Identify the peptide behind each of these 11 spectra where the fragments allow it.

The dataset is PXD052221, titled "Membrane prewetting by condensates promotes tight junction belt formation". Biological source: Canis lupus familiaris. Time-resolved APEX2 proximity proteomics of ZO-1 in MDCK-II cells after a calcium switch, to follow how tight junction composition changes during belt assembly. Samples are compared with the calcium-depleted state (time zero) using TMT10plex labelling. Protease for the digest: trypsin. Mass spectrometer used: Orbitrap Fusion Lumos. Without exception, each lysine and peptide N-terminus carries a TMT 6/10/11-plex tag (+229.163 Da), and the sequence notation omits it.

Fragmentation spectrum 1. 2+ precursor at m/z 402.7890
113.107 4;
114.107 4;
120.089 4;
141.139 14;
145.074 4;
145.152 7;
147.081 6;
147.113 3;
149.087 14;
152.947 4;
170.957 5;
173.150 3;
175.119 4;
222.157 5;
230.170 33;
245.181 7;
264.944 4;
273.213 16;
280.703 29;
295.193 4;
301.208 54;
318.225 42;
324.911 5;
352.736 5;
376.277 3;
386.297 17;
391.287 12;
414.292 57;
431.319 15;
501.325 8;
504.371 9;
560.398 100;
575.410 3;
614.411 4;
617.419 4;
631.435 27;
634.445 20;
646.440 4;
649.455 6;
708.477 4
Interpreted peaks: none
Top hit: unassigned
Neutral mass: 803.563 Da

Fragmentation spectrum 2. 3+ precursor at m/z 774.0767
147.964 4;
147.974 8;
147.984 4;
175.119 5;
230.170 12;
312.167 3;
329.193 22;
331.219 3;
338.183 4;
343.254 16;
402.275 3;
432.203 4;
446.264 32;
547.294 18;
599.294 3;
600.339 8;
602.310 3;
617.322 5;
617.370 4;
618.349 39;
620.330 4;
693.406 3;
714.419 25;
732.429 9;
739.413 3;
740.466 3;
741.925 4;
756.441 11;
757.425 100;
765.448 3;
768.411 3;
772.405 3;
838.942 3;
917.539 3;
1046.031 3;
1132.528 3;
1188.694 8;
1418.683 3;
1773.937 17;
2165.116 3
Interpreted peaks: 175.12 -> y1 +R, 917.54 -> y7, 1188.69 -> y10 +SLA, 838.94 -> y16++, 1773.94 -> y17 +P, 331.22 -> b1 +T, 547.29 -> b3 +TD, 772.41 -> b6 +PGA, 1132.53 -> b10, 768.41 -> prec-NH3+++, 230.17 -> whole tag
Top hit: TTDPGATGSDSLASGSPGKR (90%)
Backbone bonds with an ion: 7 of 19
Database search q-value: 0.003
Protein's organism: Canis lupus
Neutral mass: 2319.208 Da
Residues the ladder does not order: T2-D3, G5-A6, T7-D10, S11-A13, S14-K19

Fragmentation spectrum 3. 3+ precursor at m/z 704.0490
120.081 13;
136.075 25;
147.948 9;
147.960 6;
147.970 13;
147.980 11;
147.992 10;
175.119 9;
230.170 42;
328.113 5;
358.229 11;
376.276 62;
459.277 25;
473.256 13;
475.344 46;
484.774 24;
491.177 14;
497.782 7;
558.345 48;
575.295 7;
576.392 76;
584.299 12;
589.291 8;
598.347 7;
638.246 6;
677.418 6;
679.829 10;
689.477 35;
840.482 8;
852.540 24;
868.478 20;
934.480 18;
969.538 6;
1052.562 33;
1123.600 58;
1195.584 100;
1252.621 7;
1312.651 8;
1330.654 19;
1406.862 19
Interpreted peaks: none
Top hit: no reliable match
Neutral mass: 2109.125 Da

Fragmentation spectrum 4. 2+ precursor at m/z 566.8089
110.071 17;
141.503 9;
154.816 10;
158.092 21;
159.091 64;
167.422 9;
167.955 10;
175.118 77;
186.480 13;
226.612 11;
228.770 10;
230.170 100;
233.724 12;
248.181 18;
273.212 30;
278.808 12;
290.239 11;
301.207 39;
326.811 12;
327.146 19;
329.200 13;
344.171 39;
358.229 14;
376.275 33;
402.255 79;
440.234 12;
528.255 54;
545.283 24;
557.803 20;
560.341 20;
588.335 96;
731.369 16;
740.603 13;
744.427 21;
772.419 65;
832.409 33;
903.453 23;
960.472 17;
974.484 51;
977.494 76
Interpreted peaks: 175.12 -> y1 +R, 545.28 -> y4 +PSW, 731.37 -> y5 +W, 832.41 -> y6 +T, 301.21 -> b1 +A, 402.26 -> b2 +T, 588.34 -> b3 +W, 772.42 -> b5 +PS, 158.09 -> y1-NH3, 344.17 -> y2-NH3, 528.26 -> y4-NH3, 273.21 -> a1, 560.34 -> a3, 744.43 -> a5, 557.80 -> prec-H2O++, 159.09 -> W immonium, 230.17 -> whole tag
Top hit: ATWPSWR (75%) / other (25%)
Neutral mass: 1131.603 Da

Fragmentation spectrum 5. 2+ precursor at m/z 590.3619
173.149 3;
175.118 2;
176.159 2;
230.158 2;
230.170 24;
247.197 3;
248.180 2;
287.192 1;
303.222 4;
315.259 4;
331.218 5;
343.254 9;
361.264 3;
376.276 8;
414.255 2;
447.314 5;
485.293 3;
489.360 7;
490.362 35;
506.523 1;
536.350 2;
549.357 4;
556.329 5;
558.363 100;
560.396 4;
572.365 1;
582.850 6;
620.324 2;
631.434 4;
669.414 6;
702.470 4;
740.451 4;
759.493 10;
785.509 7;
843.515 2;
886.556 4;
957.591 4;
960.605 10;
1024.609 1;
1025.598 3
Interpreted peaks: 376.28 -> y1 +K, 447.31 -> y2 +A, 560.40 -> y3 +L, 631.43 -> y4 +A, 702.47 -> y5 +A, 331.22 -> b1 +T, 620.32 -> b4 +M[+15.9949]AA, 785.51 -> y6-CH4SO, 414.26 -> b2-CH4SO, 485.29 -> b3-CH4SO, 556.33 -> b4-CH4SO, 669.41 -> b5-CH4SO, 740.45 -> b6-CH4SO, 303.22 -> a1, 558.36 -> prec-CH4SO++, 230.17 -> whole tag
Top hit: TM[+15.9949]AALAK (90%)
Backbone bonds with an ion: 6 of 6
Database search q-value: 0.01
Protein's organism: Canis lupus
Neutral mass: 1178.709 Da
Residues the ladder does not order: none

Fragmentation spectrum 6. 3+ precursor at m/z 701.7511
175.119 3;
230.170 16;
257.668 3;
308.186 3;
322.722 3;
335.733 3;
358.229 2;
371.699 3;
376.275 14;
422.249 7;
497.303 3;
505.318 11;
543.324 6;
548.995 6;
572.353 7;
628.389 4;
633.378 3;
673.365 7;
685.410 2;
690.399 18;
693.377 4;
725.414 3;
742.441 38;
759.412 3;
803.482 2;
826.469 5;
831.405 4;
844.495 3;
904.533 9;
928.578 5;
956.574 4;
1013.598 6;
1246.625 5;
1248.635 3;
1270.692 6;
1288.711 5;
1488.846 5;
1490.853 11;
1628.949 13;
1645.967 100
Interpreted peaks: none
Top hit: no peptide assigned
Neutral mass: 2102.231 Da

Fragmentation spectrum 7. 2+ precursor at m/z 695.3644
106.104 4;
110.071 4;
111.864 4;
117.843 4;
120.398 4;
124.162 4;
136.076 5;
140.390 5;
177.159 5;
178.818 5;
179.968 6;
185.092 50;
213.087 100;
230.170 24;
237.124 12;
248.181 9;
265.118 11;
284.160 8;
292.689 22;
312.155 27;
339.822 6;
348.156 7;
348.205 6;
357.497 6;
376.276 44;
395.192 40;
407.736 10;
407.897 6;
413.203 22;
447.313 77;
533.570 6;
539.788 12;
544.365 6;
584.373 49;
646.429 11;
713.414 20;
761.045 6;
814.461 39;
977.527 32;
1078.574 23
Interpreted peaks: none
Top hit: unidentified
Neutral mass: 1388.714 Da

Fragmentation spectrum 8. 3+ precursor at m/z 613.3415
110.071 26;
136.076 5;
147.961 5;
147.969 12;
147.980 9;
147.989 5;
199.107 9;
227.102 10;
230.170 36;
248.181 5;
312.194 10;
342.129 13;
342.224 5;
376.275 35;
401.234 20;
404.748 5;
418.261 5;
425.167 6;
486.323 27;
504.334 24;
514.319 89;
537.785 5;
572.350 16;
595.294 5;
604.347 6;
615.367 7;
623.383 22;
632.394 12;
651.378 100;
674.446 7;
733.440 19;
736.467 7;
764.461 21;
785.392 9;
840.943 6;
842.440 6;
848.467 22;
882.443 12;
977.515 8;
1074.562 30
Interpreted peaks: 376.28 -> y1 +K, 504.33 -> y2 +Q, 632.39 -> y3 +Q, 733.44 -> y4 +T, 848.47 -> y5 +D, 977.52 -> y6 +E, 1074.56 -> y7 +P, 537.79 -> y7++, 401.23 -> b2 +NG, 514.32 -> b3 +L, 651.38 -> b4 +H, 764.46 -> b5 +L, 615.37 -> y3-NH3, 486.32 -> a3, 623.38 -> a4, 736.47 -> a5, 199.11 -> internal-PE-CO, 227.10 -> internal-PE, 342.13 -> internal-PED, 110.07 -> H immonium, 230.17 -> whole tag
Top hit: NGLHLPEDTQQK (99%)
Backbone bonds with an ion: 10 of 11
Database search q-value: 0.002
Neutral mass: 1837.003 Da
Residues the ladder does not order: N1-G2

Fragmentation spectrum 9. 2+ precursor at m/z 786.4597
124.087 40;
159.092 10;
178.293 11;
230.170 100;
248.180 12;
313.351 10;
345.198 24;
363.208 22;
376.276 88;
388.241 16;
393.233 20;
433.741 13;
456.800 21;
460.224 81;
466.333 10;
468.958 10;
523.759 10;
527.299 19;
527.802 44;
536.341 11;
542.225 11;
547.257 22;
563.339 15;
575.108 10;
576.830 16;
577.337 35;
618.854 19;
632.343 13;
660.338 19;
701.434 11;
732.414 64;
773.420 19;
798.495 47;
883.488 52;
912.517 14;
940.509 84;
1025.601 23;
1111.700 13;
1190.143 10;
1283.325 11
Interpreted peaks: none
Top hit: unidentified
Neutral mass: 1570.905 Da

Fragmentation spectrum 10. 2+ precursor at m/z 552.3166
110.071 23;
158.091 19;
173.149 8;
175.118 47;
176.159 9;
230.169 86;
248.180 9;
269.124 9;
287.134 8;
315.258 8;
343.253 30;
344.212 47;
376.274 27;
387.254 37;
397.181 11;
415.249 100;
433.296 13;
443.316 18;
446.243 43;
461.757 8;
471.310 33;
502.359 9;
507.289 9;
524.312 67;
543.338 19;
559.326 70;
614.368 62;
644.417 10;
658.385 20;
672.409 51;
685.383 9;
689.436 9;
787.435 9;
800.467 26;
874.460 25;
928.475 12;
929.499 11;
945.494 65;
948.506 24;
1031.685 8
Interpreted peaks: 175.12 -> y1 +R, 658.39 -> y5, 446.24 -> b2 +SE, 559.33 -> b3 +L, 672.41 -> b4 +L, 800.47 -> b5 +Q, 158.09 -> y1-NH3, 287.13 -> y2-NH3, 644.42 -> a4, 230.17 -> whole tag
Top hit: SELLQER (90%)
Backbone bonds with an ion: 5 of 6
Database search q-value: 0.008
Neutral mass: 1102.619 Da
Residues the ladder does not order: S1-E2

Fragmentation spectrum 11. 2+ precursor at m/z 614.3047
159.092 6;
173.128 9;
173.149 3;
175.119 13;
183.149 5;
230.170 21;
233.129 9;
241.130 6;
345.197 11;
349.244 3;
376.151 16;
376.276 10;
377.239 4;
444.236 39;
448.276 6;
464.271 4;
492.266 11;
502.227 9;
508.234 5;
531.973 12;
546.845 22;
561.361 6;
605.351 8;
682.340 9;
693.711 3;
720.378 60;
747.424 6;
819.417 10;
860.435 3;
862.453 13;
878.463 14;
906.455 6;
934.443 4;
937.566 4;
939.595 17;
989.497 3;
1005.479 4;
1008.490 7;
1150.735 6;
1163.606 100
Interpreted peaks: 175.12 -> y1 +R, 508.23 -> y3 +WM[+15.9949], 345.20 -> b1 +D, 492.27 -> b2 +F, 605.35 -> b3 +I, 720.38 -> b4 +D, 906.46 -> b5 +W, 444.24 -> y3-CH4SO, 819.42 -> y6-CH4SO, 989.50 -> b6-CH4SO, 464.27 -> a2, 878.46 -> a5, 159.09 -> W immonium, 230.17 -> whole tag
Top hit: DFIDWM[+15.9949]R (80%) / other (20%)
Neutral mass: 1226.595 Da